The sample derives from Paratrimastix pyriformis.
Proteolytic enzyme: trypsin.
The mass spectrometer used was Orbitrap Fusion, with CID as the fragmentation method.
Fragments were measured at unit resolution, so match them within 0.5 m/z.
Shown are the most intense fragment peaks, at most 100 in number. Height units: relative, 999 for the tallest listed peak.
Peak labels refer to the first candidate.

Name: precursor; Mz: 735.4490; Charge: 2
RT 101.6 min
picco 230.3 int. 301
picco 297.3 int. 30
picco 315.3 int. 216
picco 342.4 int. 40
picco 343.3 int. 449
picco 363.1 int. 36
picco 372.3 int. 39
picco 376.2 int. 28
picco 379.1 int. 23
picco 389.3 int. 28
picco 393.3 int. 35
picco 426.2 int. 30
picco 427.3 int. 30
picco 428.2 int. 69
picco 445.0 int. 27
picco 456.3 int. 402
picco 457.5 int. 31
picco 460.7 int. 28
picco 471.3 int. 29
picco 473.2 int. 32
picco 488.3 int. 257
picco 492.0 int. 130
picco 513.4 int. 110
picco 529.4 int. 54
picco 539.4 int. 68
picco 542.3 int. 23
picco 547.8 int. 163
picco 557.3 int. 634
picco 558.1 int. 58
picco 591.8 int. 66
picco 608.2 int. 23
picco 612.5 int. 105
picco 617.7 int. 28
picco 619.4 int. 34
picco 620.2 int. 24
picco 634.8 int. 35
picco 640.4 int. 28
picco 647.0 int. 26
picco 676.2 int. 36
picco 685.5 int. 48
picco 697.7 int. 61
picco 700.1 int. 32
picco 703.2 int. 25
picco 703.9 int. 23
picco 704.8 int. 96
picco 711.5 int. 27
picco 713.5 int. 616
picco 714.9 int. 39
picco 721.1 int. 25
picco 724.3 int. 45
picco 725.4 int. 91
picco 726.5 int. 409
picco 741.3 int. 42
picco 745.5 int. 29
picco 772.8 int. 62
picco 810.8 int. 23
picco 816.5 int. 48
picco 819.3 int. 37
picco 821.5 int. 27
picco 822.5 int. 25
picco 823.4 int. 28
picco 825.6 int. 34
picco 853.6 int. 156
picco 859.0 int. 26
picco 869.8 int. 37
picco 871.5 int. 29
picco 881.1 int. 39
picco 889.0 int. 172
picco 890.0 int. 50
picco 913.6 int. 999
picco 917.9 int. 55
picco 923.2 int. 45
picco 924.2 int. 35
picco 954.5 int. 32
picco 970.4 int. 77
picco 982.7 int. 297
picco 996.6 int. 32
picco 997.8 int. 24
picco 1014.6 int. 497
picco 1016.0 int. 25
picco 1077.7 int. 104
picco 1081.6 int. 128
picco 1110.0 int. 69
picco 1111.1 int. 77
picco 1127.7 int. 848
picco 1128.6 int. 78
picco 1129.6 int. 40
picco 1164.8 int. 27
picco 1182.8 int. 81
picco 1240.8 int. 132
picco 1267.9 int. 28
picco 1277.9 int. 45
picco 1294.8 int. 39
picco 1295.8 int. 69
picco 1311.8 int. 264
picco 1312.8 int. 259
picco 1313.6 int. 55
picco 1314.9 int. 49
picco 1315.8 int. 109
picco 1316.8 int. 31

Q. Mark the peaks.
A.
315.3: a(1)+
343.3: b(1)+
372.3: y(3)-NH3+
389.3: y(3)+
456.3: b(2)+
471.3: y(4)-NH3+
488.3: y(4)+
529.4: a(3)+
539.4: b(3)-H2O+
557.3: b(3)+
558.1: b(3)+ 13C
725.4: b(5)+
726.5: prec-H2O++
745.5: y(6)+
816.5: y(7)+
853.6: b(6)+
913.6: y(8)+
982.7: b(7)+
996.6: y(9)-H2O+
997.8: y(9)-H2O+ 13C
1014.6: y(9)+
1081.6: b(8)+
1127.7: y(10)+
1128.6: y(10)+ 13C
1164.8: b(9)-H2O+
1182.8: b(9)+
1277.9: b(10)-H2O+
1295.8: b(10)+

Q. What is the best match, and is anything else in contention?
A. (+229.16)-ILTPAQEVTLR (prob. 0.99)

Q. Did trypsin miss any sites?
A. No site was missed.

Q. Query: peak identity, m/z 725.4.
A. The signal at m/z 725.4 corresponds to b(5)+, namely the first 5 residues (ILTPA), charge 1+.